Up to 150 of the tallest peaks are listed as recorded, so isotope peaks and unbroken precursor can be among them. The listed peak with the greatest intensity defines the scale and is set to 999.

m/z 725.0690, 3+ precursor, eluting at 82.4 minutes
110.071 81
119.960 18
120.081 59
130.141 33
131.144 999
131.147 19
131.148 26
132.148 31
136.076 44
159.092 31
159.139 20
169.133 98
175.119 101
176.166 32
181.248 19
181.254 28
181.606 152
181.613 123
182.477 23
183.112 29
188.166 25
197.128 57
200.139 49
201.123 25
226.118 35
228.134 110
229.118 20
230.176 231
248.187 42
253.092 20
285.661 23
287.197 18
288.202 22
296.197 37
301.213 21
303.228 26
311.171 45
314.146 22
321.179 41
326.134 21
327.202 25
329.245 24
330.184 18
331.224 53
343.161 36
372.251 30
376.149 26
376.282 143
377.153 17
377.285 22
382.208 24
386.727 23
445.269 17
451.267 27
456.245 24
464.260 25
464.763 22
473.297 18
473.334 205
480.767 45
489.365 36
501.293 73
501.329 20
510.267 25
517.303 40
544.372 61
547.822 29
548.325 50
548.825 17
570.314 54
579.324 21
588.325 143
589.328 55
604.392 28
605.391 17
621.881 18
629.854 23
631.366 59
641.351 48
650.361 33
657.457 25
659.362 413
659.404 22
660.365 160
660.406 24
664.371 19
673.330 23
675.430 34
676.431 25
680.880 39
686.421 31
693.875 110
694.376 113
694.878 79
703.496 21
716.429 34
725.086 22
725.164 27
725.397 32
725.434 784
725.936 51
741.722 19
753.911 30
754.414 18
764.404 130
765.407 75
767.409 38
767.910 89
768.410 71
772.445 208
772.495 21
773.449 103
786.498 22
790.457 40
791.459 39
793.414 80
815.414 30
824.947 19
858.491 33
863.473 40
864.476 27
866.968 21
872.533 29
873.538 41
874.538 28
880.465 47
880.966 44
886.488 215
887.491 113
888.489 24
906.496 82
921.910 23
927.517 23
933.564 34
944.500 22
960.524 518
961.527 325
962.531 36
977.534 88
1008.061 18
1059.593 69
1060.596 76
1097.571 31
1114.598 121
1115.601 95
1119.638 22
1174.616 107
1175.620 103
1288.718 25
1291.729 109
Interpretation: [+229.1629]-AAESALNIDVPVNAQYIR
Confidence: 0.99
Formula: C93[13C]4H158N25[15N]O30
Matched intensity: 50%
Bonds covered: 17 of 17
Protein: Hydrogenase-2 large chain (hybC, P0ACE1)
Order taken from the database: none
Assigned peaks:
- reporter ion, 130.141
- reporter ion, 131.144
- reporter ion, 131.147
- reporter ion, 131.148
- reporter ion M+1, 132.148
- immonium Y, 136.076
- y1, 175.119
- y2, 288.202
- internal-VPV, 296.197
- b1, 301.213
- internal-PVN, 311.171
- internal-NAQ, 314.146
- internal-NID, 343.161
- b2, 372.251
- internal-PVNA, 382.208
- y3, 451.267
- internal-LNID, 456.245
- a3, 473.297
- y8²⁺, 480.767
- b3, 501.293
- internal-PVNAQ, 510.267
- b4-H2O, 570.314
- y4, 579.324
- b4, 588.325
- b4 M+1, 589.328
- b5-H2O, 641.351
- y5, 650.361
- b5, 659.362
- b5 M+1, 660.365
- internal-PVNAQY, 673.330
- y6, 764.404
- y6 M+1, 765.407
- b6, 772.445
- b6 M+1, 773.449
- a7, 858.491
- y7, 863.473
- y7 M+1, 864.476
- b7, 886.488
- b7 M+1, 887.491
- b7 M+2, 888.489
- y8, 960.524
- y8 M+1, 961.527
- y8 M+2, 962.531
- y9, 1059.593
- y9 M+1, 1060.596
- b9-NH3, 1097.571
- b9, 1114.598
- b9 M+1, 1115.601
- y10, 1174.616
- y10 M+1, 1175.620

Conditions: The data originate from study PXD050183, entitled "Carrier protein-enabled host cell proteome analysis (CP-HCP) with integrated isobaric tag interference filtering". The sample was taken from Escherichia coli. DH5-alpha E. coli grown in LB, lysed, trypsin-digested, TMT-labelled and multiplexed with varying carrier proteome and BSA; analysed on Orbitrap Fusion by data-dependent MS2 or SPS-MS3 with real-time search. Digestion: trypsin. Measured on Orbitrap Fusion (HCD).